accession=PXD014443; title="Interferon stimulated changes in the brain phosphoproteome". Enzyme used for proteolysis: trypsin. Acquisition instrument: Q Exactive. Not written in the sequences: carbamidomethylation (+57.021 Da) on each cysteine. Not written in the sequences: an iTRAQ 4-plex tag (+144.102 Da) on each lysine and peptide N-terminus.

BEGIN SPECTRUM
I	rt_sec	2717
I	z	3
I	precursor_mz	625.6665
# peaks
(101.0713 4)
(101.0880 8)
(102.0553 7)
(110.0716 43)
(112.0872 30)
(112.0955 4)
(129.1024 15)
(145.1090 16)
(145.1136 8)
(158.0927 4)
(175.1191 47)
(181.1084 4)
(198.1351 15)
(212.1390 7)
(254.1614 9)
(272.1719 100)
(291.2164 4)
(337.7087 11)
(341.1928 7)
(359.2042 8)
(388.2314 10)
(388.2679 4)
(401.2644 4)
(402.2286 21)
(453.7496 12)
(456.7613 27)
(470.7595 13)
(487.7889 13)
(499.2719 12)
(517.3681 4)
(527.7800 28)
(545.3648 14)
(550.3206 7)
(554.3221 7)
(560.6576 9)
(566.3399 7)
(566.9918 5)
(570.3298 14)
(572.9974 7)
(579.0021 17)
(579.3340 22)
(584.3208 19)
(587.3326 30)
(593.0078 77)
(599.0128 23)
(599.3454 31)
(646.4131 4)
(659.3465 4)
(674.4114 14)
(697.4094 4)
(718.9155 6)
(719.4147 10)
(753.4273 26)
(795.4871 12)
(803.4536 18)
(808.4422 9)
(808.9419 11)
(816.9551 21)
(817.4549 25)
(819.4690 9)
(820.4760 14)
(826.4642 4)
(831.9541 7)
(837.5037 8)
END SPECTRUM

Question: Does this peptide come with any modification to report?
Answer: Yes, the peptide is modified: phosphorylation on S12.

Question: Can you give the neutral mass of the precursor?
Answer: Applying (m/z − 1.00728) × 3 yields 1873.978 Da.

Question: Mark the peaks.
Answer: 175.1191 = y1 +R, 272.1719 = y2 +P, 545.3648 = b3 +GAK, 674.4114 = b4 +E, 337.7087 = b4²⁺, 803.4536 = b5 +E, 402.2286 = b5²⁺, 470.7595 = b6²⁺ +H, 499.2719 = b7²⁺ +G, 527.7800 = b8²⁺ +G, 584.3208 = b9²⁺ +L, 718.9155 = b11²⁺ +IR, 158.0927 = y1-NH3, 254.1614 = y2-H2O, 341.1928 = y3-H3PO4, 837.5037 = y8-H3PO4, 487.7889 = y9-H3PO4²⁺, 753.4273 = b12-H3PO4²⁺, 517.3681 = a3, 646.4131 = a4, 593.0078 = parent-H3PO4³⁺, 102.0553 = immonium E, 110.0716 = immonium H, 112.0872 = immonium R-NH3, 145.1090 = intact tag, 719.4147 = b11²⁺ isotope

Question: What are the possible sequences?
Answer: GAKEEHGGLIRS[Phospho]PR
Confidence in the match: 0.99